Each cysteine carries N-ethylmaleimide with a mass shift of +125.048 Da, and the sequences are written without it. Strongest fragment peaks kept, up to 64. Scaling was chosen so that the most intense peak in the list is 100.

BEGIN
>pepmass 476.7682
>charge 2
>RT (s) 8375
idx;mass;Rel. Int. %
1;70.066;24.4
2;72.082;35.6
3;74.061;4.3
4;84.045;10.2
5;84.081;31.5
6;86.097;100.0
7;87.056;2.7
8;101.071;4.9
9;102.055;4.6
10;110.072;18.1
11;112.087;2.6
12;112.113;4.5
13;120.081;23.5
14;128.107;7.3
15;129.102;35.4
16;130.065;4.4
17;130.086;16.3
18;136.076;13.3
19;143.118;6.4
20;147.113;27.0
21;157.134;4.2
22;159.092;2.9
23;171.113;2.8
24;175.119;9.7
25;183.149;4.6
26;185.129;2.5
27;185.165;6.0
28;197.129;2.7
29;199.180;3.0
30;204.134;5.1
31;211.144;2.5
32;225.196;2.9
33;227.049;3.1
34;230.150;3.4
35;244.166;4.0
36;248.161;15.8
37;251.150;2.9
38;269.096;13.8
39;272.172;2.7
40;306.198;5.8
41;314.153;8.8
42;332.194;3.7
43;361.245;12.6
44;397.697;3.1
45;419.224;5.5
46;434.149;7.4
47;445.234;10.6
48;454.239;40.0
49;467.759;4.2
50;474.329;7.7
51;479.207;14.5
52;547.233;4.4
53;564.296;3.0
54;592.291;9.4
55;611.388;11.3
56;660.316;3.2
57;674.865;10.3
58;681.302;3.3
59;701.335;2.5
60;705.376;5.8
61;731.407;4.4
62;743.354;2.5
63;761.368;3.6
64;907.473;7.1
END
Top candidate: CIHILTK, probability 99%
Modified residues: only the fixed ones | Chemical formula: C43H73N11O11S | Calculated monoisotopic mass: 951.5212 Da | Mass error: +0.7 ppm | Share of listed intensity explained: 50% | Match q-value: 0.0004 | Neutral mass: 951.522 Da | Stretches of unproven order: C1-I2
Fragment assignments: 74.061 (Imm-T), 84.081 (Imm-K-NH3), 86.097 (Imm-L/I), 110.072 (Imm-H), 129.102 (y(1)-H2O), 130.086 (y(1)-NH3), 147.113 (y(1)), 230.150 (y(2)-H2O), 248.161 (y(2)), 306.198 (y(5)²⁺), 314.153 (a(2)), 361.245 (y(3)), 467.759 (p-H2O²⁺), 474.329 (y(4)), 479.207 (b(3)), 564.296 (a(4)), 592.291 (b(4)), 611.388 (y(5)), 705.376 (b(5))

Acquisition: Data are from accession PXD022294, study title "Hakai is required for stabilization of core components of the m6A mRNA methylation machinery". The sample analysed here came from Drosophila melanogaster. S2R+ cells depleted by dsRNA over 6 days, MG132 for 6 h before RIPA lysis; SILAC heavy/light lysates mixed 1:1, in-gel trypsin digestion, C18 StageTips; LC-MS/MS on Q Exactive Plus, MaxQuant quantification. Sample details: strain: S2R+; material: cells; genotype: control knockdown (lacZ dsRNA). Protease: trypsin. MS/MS on Q Exactive Plus, fragmentation by HCD.